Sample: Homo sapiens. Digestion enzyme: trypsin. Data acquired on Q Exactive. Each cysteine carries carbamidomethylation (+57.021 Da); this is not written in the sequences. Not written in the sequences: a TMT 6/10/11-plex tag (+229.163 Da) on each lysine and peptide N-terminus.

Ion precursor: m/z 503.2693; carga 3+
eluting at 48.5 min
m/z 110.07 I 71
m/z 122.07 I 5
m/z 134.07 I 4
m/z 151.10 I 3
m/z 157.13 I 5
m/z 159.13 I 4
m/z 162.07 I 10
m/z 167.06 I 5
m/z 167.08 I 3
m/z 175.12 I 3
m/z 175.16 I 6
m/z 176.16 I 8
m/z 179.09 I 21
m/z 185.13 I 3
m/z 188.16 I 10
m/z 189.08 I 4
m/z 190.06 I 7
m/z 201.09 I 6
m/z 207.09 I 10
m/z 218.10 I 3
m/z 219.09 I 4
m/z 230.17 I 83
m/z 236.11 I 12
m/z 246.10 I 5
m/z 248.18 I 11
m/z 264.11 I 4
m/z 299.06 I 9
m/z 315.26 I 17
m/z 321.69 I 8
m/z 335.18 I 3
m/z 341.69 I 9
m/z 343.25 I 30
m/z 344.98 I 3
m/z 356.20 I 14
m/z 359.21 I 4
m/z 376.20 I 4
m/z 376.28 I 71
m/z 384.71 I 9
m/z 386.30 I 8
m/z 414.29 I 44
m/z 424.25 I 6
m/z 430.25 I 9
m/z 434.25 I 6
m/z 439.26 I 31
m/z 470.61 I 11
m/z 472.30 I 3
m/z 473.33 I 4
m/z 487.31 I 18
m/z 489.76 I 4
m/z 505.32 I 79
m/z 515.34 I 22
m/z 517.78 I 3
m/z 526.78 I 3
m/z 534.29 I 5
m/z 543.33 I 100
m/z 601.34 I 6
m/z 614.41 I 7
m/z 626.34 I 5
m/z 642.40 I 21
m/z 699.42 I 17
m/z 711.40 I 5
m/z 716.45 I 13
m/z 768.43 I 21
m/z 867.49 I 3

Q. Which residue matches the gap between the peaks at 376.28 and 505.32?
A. Difference 129.04, in line with glutamate (E) (residue mass 129.04).

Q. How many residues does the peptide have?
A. It has 9 residues.

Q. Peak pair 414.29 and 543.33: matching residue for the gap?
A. The interval measures 129.04 and matches glutamate (E), residue mass 129.04.

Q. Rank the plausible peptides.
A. LAEVGS(+79.97)HEK 99%

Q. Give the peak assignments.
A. 110.07 (Imm-H), 201.09 (int AE), 230.17 (cleaved tag), 315.26 (a1), 321.69 (y3++), 343.25 (b1), 356.20 (y4-H3PO4++), 376.28 (y1), 384.71 (y5-H3PO4++), 386.30 (a2), 414.29 (b2), 434.25 (y6-H3PO4++), 470.61 (precursor-H3PO4+++), 487.31 (y2-H2O), 505.32 (y2), 515.34 (a3), 517.78 (b8-H3PO4++), 534.29 (y8-H3PO4++), 543.33 (b3), 614.41 (a4), 642.40 (b4), 699.42 (b5), 711.40 (y4-H3PO4), 867.49 (y6-H3PO4)

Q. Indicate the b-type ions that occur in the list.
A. b1, b2, b3, b4 and b5.

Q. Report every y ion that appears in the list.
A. y1, y2 and y3.

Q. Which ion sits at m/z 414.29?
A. For m/z 414.29, the assignment is b2: the first 2 residues (LA), charge 1+.

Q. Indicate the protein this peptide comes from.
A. Membrane-associated tyrosine- and threonine-specific cdc2-inhibitory kinase (PKMYT1, Q99640), residues 155 to 163.